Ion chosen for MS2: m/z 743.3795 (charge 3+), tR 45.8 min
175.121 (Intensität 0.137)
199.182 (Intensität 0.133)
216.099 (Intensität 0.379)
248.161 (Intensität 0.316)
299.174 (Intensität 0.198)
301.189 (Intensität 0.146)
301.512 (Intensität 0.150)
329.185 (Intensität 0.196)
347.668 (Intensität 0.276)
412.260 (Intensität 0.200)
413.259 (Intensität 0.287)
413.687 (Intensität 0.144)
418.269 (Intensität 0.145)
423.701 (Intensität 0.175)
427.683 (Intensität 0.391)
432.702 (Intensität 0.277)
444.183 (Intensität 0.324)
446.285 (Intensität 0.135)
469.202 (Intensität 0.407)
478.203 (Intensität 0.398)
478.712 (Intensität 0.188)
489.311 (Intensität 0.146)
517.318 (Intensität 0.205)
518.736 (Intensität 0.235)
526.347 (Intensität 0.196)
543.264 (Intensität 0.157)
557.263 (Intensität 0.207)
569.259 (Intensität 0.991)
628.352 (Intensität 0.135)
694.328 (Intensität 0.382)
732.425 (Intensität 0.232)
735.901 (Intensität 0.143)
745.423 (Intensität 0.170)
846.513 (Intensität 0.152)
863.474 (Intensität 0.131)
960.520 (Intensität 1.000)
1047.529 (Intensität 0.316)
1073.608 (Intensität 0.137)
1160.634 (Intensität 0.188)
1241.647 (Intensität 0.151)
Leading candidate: RGDDLHC(cam)TVTIPMTAAALGTK
Assignment confidence: 0.99
PTMs: carbamidomethylation on C7
Chemical formula: C93H158N28O31S2
Precursor error: +3.5 ppm
Matched intensity: 58%
Backbone bonds with an ion: 12 of 20
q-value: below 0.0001
Observed mass: 2227.117 Da
Labelled peaks: {"y2": 248.16, "b6²⁺": 347.67, "y4": 418.27, "b7²⁺": 427.68, "b4": 444.18, "b8-H2O²⁺": 469.20, "b8²⁺": 478.20, "y5": 489.31, "b9-H2O²⁺": 518.74, "internal-PMTAAA": 543.26, "b5": 557.26, "b10-H2O²⁺": 569.26, "y13-H2O²⁺": 628.35, "b6": 694.33, "y8": 732.43, "y9": 863.47, "y10": 960.52, "y11": 1073.61}

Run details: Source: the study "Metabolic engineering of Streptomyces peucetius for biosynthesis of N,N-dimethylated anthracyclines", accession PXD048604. The origin of the sample is Streptomyces peucetius subsp. caesius. Digest: trypsin. Instrument: Q Exactive HF; fragmentation: HCD.